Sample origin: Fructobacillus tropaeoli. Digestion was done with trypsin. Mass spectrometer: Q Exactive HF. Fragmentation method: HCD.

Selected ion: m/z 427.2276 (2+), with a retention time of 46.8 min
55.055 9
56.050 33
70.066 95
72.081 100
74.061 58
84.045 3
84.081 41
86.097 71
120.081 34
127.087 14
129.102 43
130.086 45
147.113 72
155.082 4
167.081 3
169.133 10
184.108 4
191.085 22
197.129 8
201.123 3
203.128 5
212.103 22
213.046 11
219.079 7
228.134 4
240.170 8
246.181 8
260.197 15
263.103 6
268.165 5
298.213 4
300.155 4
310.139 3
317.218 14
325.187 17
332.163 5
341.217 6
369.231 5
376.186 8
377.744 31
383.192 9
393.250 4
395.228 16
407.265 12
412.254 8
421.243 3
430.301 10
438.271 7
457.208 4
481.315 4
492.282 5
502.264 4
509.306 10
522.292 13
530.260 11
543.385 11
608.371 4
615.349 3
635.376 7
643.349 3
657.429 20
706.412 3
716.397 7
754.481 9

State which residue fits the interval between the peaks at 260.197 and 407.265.
The gap amounts to 147.068; the matching residue is phenylalanine (F) at residue mass 147.068.

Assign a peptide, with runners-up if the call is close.
M[+15.9949]AIDFLK
Posterior probability: 0.99

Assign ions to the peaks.
mz,ion
84.08,imm K-NH3
86.10,imm L/I
120.08,imm F
129.10,y1-H2O
130.09,y1-NH3
147.11,y1
155.08,b2-CH4SO
191.09,a2
219.08,b2
260.20,y2
268.17,b3-CH4SO
300.16,int(AID)
332.16,b3
376.19,int(IDF)
383.19,b4-CH4SO
395.23,parent-CH4SO(2+)
407.27,y3
522.29,y4
530.26,b5-CH4SO
635.38,y5
643.35,b6-CH4SO
706.41,y6
Looks chimeric with: VPNLLAVK (2+), giving b2 197.13, y2 246.18, y3 317.22, y4 430.30, y5 543.39, b6 608.37, y6 657.43, y7 754.48